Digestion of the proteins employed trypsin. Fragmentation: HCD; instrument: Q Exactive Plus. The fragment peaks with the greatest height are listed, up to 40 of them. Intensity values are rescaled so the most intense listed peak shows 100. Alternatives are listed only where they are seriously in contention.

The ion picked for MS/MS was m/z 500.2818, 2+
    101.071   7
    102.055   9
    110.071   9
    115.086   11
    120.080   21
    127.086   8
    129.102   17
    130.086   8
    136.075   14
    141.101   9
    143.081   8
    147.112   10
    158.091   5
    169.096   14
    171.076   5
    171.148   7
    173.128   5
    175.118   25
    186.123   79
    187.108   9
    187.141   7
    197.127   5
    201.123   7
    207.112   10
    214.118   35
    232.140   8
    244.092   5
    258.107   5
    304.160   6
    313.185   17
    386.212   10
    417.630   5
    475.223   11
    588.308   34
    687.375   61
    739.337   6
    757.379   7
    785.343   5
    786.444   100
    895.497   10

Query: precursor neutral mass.
Multiplying (m/z − 1.00728) by 2 gives a neutral mass of 998.549 Da.

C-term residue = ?
R = arginine.

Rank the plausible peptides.
NVVVLNEGR
Chance of being right: 0.99

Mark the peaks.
{"102.055": "Imm-E", "158.091": "y(1)-NH3", "175.118": "y(1)", "186.123": "a(2)", "214.118": "b(2)", "232.140": "y(2)", "244.092": "NE internal", "313.185": "b(3)", "475.223": "y(4)", "588.308": "y(5)", "687.375": "y(6)", "786.444": "y(7)"}

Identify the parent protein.
Regulatory protein LuxO (luxO, Q9KT84), residues 358 to 366.